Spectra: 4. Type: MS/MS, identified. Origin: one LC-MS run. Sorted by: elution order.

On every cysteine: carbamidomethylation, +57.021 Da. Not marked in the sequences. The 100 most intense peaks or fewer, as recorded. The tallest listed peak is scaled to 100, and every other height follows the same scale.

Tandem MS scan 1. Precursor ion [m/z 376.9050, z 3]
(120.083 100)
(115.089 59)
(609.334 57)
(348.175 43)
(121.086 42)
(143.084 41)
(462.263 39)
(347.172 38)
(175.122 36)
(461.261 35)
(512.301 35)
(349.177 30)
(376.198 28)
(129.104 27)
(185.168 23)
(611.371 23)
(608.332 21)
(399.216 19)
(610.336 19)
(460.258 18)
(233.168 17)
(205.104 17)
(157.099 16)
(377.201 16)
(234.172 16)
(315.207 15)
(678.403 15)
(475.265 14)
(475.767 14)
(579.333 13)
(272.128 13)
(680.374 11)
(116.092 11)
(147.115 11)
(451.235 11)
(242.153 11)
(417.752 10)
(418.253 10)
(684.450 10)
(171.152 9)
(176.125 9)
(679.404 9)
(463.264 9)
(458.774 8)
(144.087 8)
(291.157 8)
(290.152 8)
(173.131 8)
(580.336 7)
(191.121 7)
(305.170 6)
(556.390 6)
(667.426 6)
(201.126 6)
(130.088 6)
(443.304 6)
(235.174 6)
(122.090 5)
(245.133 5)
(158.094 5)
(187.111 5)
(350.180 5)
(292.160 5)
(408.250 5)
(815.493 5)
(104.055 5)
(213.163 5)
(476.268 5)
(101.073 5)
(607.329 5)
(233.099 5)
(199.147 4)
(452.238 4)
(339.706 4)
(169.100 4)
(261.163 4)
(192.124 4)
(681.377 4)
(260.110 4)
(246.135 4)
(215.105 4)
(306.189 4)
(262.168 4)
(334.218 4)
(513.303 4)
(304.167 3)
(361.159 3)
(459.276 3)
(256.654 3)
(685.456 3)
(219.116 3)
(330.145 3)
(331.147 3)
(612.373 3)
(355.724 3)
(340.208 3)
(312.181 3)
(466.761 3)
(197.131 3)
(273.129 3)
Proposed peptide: IVTMQIKPAK - fairly confident, 90%
Mods: none
Precursor mass error: +17.3 ppm
Cleavages seen: 7 of 9
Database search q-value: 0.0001
Source protein: Polyribonucleotide nucleotidyltransferase (pnp, A0A1D2KHP7)
Protein's organism: Brochothrix thermosphacta
Neutral mass: 1127.693 Da
Annotation: 101.073 imm. Q, 104.055 imm. M, 129.104 y(1)-H2O, 130.088 y(1)-NH3, 147.115 y(1), 185.168 a(2), 201.126 y(2)-NH3, 213.163 b(2), 315.207 y(3), 334.218 y(6)-NH3++, 408.250 y(7)++, 443.304 y(4), 458.774 y(8)++, 459.276 y(8)++ isotope, 556.390 y(5), 667.426 y(6)-NH3, 684.450 y(6), 685.456 y(6) isotope, 815.493 y(7)

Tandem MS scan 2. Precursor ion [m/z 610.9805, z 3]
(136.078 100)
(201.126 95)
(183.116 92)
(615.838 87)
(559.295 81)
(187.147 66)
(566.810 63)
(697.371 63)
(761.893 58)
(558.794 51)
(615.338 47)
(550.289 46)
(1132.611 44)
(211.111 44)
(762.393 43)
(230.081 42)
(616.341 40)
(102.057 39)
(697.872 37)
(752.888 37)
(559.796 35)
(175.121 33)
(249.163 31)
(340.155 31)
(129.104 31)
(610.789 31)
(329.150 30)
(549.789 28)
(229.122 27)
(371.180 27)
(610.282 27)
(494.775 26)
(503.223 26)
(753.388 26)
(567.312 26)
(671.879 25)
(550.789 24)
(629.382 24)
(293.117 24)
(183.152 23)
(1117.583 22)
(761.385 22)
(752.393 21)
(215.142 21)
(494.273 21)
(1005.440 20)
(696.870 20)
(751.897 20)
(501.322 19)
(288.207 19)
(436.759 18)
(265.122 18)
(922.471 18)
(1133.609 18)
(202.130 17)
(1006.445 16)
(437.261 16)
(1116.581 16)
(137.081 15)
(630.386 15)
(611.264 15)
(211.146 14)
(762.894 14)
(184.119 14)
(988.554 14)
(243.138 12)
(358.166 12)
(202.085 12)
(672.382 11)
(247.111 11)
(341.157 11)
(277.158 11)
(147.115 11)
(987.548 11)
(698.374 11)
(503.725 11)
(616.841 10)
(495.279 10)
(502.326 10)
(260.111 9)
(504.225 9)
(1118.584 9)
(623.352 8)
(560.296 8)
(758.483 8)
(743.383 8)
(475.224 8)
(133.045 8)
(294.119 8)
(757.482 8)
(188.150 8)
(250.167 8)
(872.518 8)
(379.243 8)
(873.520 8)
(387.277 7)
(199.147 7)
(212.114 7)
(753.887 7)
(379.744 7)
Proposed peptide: NDVCPLPLSSTENTKR - confident, 99%
Mods: only the fixed ones
Precursor mass error: +13.9 ppm
Cleavages seen: 7 of 15
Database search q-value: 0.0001
Neutral mass: 1829.920 Da
Annotation: 102.057 imm. E, 133.045 imm. C(cam), 175.121 y(1), 202.085 a(2), 230.081 b(2), 329.150 b(3), 566.810 y(10)++, 567.312 y(10)++ isotope, 623.352 y(11)++, 671.879 y(12)++, 672.382 y(12)++ isotope, 743.383 y(13)-NH3++, 751.897 y(13)++, 752.393 y(13)++ isotope, 752.888 y(13)++ 2nd isotope, 753.388 y(13)++ 3rd isotope, 922.471 y(8), 1132.611 y(10), 1133.609 y(10) isotope

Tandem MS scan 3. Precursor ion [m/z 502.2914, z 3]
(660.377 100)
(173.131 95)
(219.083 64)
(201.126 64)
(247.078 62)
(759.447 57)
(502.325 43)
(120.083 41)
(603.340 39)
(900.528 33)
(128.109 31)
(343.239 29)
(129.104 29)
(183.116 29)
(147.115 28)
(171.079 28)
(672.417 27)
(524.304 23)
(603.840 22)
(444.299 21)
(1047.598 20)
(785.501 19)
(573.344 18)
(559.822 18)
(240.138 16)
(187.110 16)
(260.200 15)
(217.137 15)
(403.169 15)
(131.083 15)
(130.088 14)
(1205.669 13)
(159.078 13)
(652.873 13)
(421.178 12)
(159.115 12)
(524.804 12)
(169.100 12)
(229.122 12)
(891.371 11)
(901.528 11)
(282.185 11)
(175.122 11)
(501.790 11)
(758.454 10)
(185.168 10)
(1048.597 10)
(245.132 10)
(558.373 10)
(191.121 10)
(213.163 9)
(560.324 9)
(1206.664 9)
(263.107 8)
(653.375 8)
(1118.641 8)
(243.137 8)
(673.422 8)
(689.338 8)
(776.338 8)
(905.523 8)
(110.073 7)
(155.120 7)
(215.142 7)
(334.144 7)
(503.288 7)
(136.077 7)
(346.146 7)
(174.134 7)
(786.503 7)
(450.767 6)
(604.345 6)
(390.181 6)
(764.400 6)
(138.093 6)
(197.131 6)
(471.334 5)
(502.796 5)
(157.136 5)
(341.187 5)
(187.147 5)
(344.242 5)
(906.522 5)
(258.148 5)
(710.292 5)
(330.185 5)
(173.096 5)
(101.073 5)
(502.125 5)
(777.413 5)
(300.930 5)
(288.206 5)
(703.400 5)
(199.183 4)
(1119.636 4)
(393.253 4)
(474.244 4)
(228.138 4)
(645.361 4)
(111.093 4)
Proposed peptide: VTVSAFDINSKPVK - confident, 99%
Mods: none
Precursor mass error: +15.0 ppm
Cleavages seen: 12 of 13
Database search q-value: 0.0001
Source protein: Peptide deformylase (defB, A0A1D2K9P2)
Protein's organism: Brochothrix thermosphacta
Neutral mass: 1503.852 Da
Annotation: 120.083 imm. F, 129.104 y(1)-H2O, 130.088 y(1)-NH3, 147.115 y(1), 173.131 a(2), 174.134 a(2) isotope, 183.116 b(2)-H2O, 201.126 b(2), 240.138 int VSA-H2O, 258.148 int VSA, 282.185 b(3)-H2O, 330.185 int NSK, 334.144 int AFD, 343.239 y(3), 344.242 y(3) isotope, 393.253 y(7)++, 421.178 int SAFD, 450.767 y(8)++, 471.334 y(4), 524.304 y(9)++, 524.804 y(9)++ isotope, 558.373 y(5), 559.822 y(10)++, 560.324 y(10)++ isotope, 603.340 y(11)++, 603.840 y(11)++ isotope, 604.345 y(11)++ 2nd isotope, 652.873 y(12)++, 653.375 y(12)++ isotope, 672.417 y(6), 673.422 y(6) isotope, 703.400 y(13)++, 785.501 y(7), 786.503 y(7) isotope, 900.528 y(8), 901.528 y(8) isotope, 1047.598 y(9), 1048.597 y(9) isotope, 1118.641 y(10), 1119.636 y(10) isotope, 1205.669 y(11), 1206.664 y(11) isotope
Probable second peptide in the scan: DMVSEGVLR/2 at m/z 503.26, with 175.122 y(1), 247.078 b(2), 288.206 y(2), 346.146 b(3), 444.299 y(4), 573.344 y(5), 660.377 y(6), 759.447 y(7)

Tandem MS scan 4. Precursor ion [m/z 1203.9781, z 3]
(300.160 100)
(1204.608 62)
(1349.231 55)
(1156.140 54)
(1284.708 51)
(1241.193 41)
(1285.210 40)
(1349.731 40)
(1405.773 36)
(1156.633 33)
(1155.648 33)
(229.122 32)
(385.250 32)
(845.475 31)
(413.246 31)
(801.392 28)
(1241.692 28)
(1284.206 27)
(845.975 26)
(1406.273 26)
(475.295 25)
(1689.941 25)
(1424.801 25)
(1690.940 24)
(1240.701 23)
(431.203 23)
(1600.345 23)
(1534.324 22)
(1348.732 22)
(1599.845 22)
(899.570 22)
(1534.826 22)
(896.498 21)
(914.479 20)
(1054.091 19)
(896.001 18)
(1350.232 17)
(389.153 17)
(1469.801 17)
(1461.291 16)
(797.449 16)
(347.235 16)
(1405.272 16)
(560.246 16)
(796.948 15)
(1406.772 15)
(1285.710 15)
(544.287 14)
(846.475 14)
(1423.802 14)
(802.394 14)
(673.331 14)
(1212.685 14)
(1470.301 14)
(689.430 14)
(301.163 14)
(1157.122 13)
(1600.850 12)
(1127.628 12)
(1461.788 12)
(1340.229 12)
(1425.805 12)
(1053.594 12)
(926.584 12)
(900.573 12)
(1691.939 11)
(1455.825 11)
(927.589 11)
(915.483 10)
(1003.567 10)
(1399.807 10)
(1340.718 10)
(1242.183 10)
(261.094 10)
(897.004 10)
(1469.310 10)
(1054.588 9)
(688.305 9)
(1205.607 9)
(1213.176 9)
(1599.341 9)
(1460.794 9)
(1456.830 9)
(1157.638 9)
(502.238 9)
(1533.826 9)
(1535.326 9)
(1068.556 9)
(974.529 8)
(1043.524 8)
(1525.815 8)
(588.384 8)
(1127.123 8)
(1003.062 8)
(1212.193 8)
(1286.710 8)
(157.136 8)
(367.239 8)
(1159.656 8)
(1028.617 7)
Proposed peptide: LDAIMEQLESGLGFTTLTPHGGALEEPITIQSIK - confident, 99%
Mods: none
Precursor mass error: +13.2 ppm
Cleavages seen: 23 of 33
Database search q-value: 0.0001
Source protein: DNA-directed RNA polymerase subunit beta (rpoB, A0A1D2JV75)
Protein's organism: Brochothrix thermosphacta
Neutral mass: 3608.912 Da
Annotation: 229.122 b(2), 261.094 int ME, 300.160 b(3), 301.163 b(3) isotope, 347.235 y(3), 385.250 a(4), 389.153 int MEQ, 413.246 b(4), 431.203 int DAIM, 475.295 y(4), 502.238 int IMEQ, 544.287 b(5), 588.384 y(5), 673.331 b(6), 689.430 y(6), 796.948 y(15)++, 797.449 y(15)++ isotope, 801.392 b(7), 802.394 b(7) isotope, 845.475 y(16)++, 845.975 y(16)++ isotope, 846.475 y(16)++ 2nd isotope, 896.001 y(17)++, 896.498 y(17)++ isotope, 897.004 y(17)++ 2nd isotope, 899.570 y(8), 900.573 y(8) isotope, 914.479 b(8), 915.483 b(8) isotope, 1003.062 y(19)++, 1003.567 y(19)++ isotope, 1028.617 y(9), 1043.524 b(9), 1053.594 y(20)++, 1054.091 y(20)++ isotope, 1054.588 y(20)++ 2nd isotope, 1127.123 y(21)++, 1127.628 y(21)++ isotope, 1155.648 y(22)++, 1240.701 y(24)++, 1241.193 y(24)++ isotope, 1241.692 y(24)++ 2nd isotope, 1242.183 y(24)++ 3rd isotope, 1284.206 y(25)++, 1284.708 y(25)++ isotope, 1285.210 y(25)++ 2nd isotope, 1285.710 y(25)++ 3rd isotope, 1340.229 y(26)-NH3++, 1348.732 y(26)++, 1349.231 y(26)++ isotope, 1349.731 y(26)++ 2nd isotope, 1350.232 y(26)++ 3rd isotope, 1405.272 y(27)++, 1405.773 y(27)++ isotope, 1406.273 y(27)++ 2nd isotope, 1406.772 y(27)++ 3rd isotope, 1455.825 y(14), 1456.830 y(14) isotope, 1460.794 y(28)-NH3++, 1461.291 y(28)-NH3++ isotope, 1461.788 y(28)-NH3++ 2nd isotope, 1469.310 y(28)++, 1469.801 y(28)++ isotope, 1470.301 y(28)++ 2nd isotope, 1533.826 y(29)++, 1534.324 y(29)++ isotope, 1534.826 y(29)++ 2nd isotope, 1535.326 y(29)++ 3rd isotope, 1599.341 y(30)++, 1599.845 y(30)++ isotope, 1600.345 y(30)++ 2nd isotope, 1600.850 y(30)++ 3rd isotope, 1689.941 y(16), 1690.940 y(16) isotope, 1691.939 y(16) 2nd isotope

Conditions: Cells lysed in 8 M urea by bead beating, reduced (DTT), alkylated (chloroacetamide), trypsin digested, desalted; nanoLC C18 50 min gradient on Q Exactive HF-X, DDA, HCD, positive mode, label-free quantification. Experimental condition: material: bacterial cells; medium: meat simulation medium; time: exponential growth phase. The sample was digested using trypsin. Peptides were fragmented with HCD and the spectra were recorded on Q Exactive HF-X.